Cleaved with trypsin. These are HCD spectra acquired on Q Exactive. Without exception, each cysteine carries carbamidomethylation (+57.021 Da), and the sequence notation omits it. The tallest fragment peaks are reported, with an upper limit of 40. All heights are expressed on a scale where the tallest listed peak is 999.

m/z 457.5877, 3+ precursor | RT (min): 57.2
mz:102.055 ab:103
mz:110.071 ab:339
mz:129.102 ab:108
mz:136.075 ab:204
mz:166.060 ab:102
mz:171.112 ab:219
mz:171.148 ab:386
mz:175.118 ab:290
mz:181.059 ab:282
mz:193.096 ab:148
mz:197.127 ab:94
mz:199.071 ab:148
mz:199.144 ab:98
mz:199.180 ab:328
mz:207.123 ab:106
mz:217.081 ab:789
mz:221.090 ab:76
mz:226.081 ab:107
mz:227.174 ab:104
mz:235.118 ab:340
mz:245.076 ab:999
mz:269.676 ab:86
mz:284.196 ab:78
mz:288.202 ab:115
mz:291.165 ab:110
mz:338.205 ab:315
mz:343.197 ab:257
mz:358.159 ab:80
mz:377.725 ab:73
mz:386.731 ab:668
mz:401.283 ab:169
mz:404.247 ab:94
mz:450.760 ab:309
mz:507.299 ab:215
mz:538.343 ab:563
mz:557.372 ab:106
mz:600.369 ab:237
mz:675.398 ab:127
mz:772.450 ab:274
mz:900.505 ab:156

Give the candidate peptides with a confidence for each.
  DELIGAPHHILR (very high, 99%)

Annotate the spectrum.
imm. E: 102.055
imm. H: 110.071
int IG: 171.112
y1: 175.118
int LI-CO: 199.180
int PH-CO: 207.123
a2: 217.081
int LI: 227.174
int PH: 235.118
b2: 245.076
y4^2: 269.676
int LIG: 284.196
y2: 288.202
y5^2: 338.205
b3: 358.159
y6^2: 386.731
y3: 401.283
y8^2: 450.760
y9^2: 507.299
y4: 538.343
y5: 675.398
y6: 772.450
y8: 900.505

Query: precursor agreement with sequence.
The calculated m/z equals 457.5895; accordingly, the error equals -3.9 ppm.

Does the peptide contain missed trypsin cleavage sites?
There are none.